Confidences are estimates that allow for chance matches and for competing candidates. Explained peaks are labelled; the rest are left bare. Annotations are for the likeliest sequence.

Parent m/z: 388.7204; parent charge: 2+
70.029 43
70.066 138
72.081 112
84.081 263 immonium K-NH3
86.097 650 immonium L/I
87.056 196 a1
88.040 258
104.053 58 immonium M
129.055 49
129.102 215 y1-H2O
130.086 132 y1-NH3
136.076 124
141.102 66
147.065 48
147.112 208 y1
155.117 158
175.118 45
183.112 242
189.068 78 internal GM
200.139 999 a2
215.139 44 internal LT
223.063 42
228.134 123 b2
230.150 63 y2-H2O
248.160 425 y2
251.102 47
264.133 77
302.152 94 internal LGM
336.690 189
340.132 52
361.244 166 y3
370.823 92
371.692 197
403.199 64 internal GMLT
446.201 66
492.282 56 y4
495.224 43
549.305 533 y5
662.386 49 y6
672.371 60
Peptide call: NLGMLTK - confident, 99%
Elemental formula: C33H61N9O10S | Theoretical neutral mass: 775.4262 Da | Error: +0.0 ppm | Share of listed intensity explained: 67% | Protein: N-alpha-acetyltransferase NAT5 (NAT5, Q08689) | Residues: 15-21 | Measured neutral mass: 775.426 Da | Cleavage: one end was not made by the enzyme | Order not fixed by the main ion series: none

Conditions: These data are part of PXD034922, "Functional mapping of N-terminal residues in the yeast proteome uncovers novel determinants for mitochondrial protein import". organism=Saccharomyces cerevisiae. The study tests whether N-terminal acetyltransferases NatA, NatB and NatC bind translating ribosomes that make specific sets of proteins, especially mitochondrial precursors for NatC. Protein A-tagged catalytic subunits (Ard1p, Nat3p, Mak3p) were immunoprecipitated by selective translating ribosome affinity purification, with an untagged strain as control. Co-purified proteins were identified by label-free LC-MS/MS in two independent experiments. The proteins had been digested by trypsin. Peptides were fragmented with HCD and the spectra were recorded on Q Exactive.